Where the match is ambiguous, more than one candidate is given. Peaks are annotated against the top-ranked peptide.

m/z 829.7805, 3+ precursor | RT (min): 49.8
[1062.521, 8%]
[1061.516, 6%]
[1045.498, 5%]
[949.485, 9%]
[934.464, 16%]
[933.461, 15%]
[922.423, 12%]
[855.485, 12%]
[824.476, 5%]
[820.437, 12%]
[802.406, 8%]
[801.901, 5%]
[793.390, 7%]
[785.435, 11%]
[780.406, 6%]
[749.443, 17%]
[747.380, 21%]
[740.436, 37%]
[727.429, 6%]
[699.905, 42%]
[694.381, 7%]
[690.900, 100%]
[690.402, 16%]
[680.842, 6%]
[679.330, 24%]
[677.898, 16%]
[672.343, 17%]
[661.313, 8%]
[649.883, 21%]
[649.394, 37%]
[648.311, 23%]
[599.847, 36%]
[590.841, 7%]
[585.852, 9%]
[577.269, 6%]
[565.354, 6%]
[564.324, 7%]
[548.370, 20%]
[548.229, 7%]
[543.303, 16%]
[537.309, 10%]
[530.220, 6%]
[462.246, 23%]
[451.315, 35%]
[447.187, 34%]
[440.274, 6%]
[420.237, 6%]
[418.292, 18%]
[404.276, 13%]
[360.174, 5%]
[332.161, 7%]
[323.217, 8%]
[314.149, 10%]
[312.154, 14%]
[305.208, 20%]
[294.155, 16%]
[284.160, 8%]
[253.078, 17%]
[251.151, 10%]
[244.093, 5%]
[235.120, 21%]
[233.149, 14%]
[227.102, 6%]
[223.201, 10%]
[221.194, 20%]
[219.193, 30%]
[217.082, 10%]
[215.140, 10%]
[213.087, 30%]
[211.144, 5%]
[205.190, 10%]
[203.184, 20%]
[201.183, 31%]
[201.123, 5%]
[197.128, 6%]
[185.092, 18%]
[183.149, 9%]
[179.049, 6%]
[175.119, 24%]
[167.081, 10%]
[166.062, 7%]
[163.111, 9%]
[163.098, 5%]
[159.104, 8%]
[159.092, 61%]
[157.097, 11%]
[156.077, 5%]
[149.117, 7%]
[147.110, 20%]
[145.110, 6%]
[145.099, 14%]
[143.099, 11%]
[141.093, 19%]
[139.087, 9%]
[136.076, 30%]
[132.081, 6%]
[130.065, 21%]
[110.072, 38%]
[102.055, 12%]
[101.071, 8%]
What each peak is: 233.149 y(2) | 679.330 y(6) | 564.324 b(5)^2 | 599.847 b(6)^2 | 649.394 b(7)^2 | 699.905 b(8)^2 | 749.443 b(9)^2 | 855.485 b(11)^2 | 215.140 y(2)-H2O | 661.313 y(6)-H2O | 590.841 b(6)-H2O^2 | 690.900 b(8)-H2O^2 | 740.436 b(9)-H2O^2 | 284.160 internal VPS | 312.154 internal VPD | 314.149 internal PSF-H2O | 332.161 internal PSF | 447.187 internal PSFD | 102.055 imm E
Best candidate: (itraq8)-K(itraq8)SSESAVTVPDVPSFDTL
Conf.: likely
Neutral mass: 2486.320 Da

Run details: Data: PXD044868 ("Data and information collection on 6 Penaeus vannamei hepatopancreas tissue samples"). Biological source: Penaeus vannamei. Experimental condition: material: hepatopancreas; treatment: white spot syndrome virus infection; time: 12 h post infection. The peptides result from digestion with trypsin. Mass spectrometer: Q Exactive HF.